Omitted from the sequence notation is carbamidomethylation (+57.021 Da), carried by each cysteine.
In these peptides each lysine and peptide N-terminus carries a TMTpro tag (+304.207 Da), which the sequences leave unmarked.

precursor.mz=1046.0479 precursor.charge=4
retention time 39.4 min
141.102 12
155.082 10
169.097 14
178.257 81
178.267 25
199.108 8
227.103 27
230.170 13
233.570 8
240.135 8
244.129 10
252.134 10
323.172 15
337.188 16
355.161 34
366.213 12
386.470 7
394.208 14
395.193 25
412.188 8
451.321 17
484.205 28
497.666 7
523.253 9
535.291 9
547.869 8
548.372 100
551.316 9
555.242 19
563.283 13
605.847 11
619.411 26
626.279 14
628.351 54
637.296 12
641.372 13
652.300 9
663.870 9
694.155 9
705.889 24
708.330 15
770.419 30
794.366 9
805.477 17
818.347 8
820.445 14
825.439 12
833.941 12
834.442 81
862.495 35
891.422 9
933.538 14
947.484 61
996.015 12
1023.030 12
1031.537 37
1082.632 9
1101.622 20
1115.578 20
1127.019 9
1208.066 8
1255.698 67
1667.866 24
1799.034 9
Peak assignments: 451.32 (y1 +K); 548.37 (y2 +P); 619.41 (y3 +A); 805.48 (y5 +GE); 862.50 (y6 +G); 933.54 (y7 +A); 1101.62 (y9 +PA); 551.32 (y9(2+)); 1255.70 (y11 +PG); 628.35 (y11(2+)); 663.87 (y12(2+) +A); 1082.63 (b4); 605.85 (b6(2+) +GA); 641.37 (b7(2+) +A); 705.89 (b8(2+) +E); 770.42 (b9(2+) +E); 1667.87 (b10 +Q); 834.44 (b10(2+)); 947.48 (b12(2+) +PE); 996.02 (b13(2+) +P); 1031.54 (b14(2+) +A); 1115.58 (b16(2+) +PA); 366.21 (y4-NH3(2+)); 825.44 (b10-H2O(2+)); 1023.03 (b14-NH3(2+)); 141.10 (internal PA-CO); 155.08 (internal PG); 169.10 (internal PA); 199.11 (internal PE-CO); 227.10 (internal PE); 240.14 (internal APA); 252.13 (internal PGP); 323.17 (internal APGP); 337.19 (internal PAPA); 355.16 (internal EQP); 394.21 (internal PGPAA); 395.19 (internal PEPA); 484.21 (internal EEQP); 523.25 (internal PAPEQ); 555.24 (internal PEQEA); 563.28 (internal PEPAPA); 626.28 (internal PEQEAA)
Candidates, best first:
  EKSEGAAEEQPEPAPAPEQEAAAPGPAAGGEAPK (0.99)
Elemental formula: C162[13C]21H289N41[15N]6O63
Calculated monoisotopic mass: 4180.1382 Da
Bonds covered: 19 of 33
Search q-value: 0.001
Organism: Mus musculus
Order taken from the database: E1-E4, G5-A6, P11-E12, P15-A16, P17-A22, P24-G25, P26-A27, G30-E31

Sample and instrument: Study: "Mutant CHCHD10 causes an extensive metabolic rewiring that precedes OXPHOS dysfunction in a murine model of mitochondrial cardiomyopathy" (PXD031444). Source species: Mus musculus. Sample conditions: material: heart. Proteolysis was carried out with trypsin. Setup: Orbitrap Fusion Lumos, HCD.